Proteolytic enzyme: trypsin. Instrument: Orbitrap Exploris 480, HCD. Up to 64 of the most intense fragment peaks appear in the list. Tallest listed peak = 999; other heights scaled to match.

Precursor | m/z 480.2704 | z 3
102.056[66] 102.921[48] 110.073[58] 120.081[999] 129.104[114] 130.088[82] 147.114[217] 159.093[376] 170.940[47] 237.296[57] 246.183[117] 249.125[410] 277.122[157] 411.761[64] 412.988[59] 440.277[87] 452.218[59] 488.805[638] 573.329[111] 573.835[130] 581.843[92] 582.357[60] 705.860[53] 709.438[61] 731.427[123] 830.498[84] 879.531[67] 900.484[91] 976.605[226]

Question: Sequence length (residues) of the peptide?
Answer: Its length is 12 residues.

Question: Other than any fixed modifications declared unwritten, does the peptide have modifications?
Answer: Nope.

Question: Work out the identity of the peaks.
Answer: y1 (147.11); y2 (246.18); y6 (709.44); y7++ (411.76); y8 (879.53); y8++ (440.28); y9 (976.61); y9++ (488.81); y10++ (581.84); b2 (277.12); y1-H2O (129.10); y1-NH3 (130.09); y10-NH3++ (573.33); a2 (249.13); E immonium (102.06); H immonium (110.07); F immonium (120.08); W immonium (159.09); y10-NH3++ isotope (573.84)

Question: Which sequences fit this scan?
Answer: {"FEWPGLHNLVVK": "99%"}

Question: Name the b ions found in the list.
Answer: b2.

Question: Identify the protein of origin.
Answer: L-lactate permease (C3Y92_09490, A0A4V0YQT7, Solidesulfovibrio carbinolicus), residues 330 to 341.

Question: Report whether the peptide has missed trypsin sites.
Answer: There are none.

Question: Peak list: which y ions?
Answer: y1, y2, y6, y7, y8, y9 and y10.